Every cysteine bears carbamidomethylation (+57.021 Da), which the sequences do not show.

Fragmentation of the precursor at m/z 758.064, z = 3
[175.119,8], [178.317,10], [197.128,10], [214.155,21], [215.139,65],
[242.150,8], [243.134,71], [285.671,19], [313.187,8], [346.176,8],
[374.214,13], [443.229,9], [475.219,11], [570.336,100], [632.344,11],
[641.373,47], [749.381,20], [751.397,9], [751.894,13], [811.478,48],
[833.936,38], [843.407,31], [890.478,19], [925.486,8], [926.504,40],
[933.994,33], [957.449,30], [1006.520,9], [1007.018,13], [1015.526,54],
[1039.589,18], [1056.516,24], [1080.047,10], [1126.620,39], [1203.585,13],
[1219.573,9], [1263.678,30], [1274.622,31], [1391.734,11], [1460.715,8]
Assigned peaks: 175.12 y1, 374.21 y3, 570.34 y5, 285.67 y5++, 641.37 y6, 811.48 y8, 926.50 y9, 1039.59 y10, 1126.62 y11, 1263.68 y12, 632.34 y12++, 1391.73 y13, 833.94 y15++, 890.48 y16++, 933.99 y17++, 1015.53 y18++, 1080.05 y19++, 243.13 b2, 751.40 y14-H2O++, 751.89 y14-NH3++, 925.49 y17-NH3++, 1006.52 y18-H2O++, 1007.02 y18-NH3++, 475.22 b4-H2O, 843.41 b15-NH3++, 215.14 a2, 197.13 int. PV, 242.15 int. GLA
ID: LEYSLFQQHSLDGLAPVAQR (almost certain, 99%)
PTMs: none
Molecular formula: C102H158N28O31
Cleavages seen: 15 of 19
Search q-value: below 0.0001
Precursor neutral mass: 2271.170 Da
Order not fixed by the main ion series: F6-Q7, G13-L14, P16-V17, A18-Q19

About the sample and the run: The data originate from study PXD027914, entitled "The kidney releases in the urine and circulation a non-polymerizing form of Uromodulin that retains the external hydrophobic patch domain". Conditions of this sample: organism: Homo sapiens; method: Orbitrap Fusion Lumos, trypsin digest, EThcD. Cleavage enzyme: trypsin. Tandem mass spectra were obtained by HCD.